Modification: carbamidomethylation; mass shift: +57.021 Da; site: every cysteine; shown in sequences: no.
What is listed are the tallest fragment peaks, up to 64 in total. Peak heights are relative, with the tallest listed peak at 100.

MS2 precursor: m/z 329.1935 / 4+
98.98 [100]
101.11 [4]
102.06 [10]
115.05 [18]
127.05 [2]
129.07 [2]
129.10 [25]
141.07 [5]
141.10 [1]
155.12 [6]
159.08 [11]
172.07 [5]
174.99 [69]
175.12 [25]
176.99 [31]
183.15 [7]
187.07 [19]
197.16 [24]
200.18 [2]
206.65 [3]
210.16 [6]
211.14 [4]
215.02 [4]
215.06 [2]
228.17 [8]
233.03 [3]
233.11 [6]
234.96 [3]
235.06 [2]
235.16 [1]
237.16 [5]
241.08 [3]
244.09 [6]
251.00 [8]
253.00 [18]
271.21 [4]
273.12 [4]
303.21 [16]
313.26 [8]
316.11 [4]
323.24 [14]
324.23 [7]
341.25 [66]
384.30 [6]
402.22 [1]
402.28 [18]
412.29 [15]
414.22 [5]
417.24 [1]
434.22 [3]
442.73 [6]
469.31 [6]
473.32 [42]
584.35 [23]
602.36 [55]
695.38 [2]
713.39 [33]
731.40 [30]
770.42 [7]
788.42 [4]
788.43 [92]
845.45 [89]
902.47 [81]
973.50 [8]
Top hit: KVLAGGGEEAVKR (confidence 0.99)
Modifications: none
Chemical formula: C56H100N18O18
Intensity explained: 69%
Backbone bonds with an ion: 11 of 12
Measured neutral mass: 1312.745 Da
Explained peaks: a1 101.11, imm E 102.06, int. GG 115.05, int. AG 129.07, int. GE-CO 159.08, int. GGG 172.07, y1 175.12, int. GE 187.07, a2 200.18, b4++ 206.65, b2-H2O 210.16, b2-NH3 211.14, b2 228.17, b5++ 235.16, y4++ 237.16, int. GGE 244.09, y2 303.21, a3 313.26, int. GEE 316.11, b3-H2O 323.24, b3-NH3 324.23, b3 341.25, a4 384.30, y3 402.28, b4 412.29, y8-H2O++ 414.22, y9-H2O++ 442.73, b5 469.31, y4 473.32, y5-H2O 584.35, y5 602.36, y6-H2O 713.39, y6 731.40, y7-H2O 770.42, y7 788.43, y8 845.45, y9 902.47, y10 973.50

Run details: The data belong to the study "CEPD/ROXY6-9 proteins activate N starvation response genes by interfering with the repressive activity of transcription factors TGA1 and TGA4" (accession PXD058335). The biological source of the sample is Arabidopsis thaliana. Sample conditions: strain: Col-0; material: root; treatment: biotin 150 µM, 1 h; extract: streptavidin pull-down of biotinylated proteins. The digesting enzyme was trypsin. The instrument was Q Exactive HF. Fragments with a clear isotope pattern were recalculated as singly charged ions.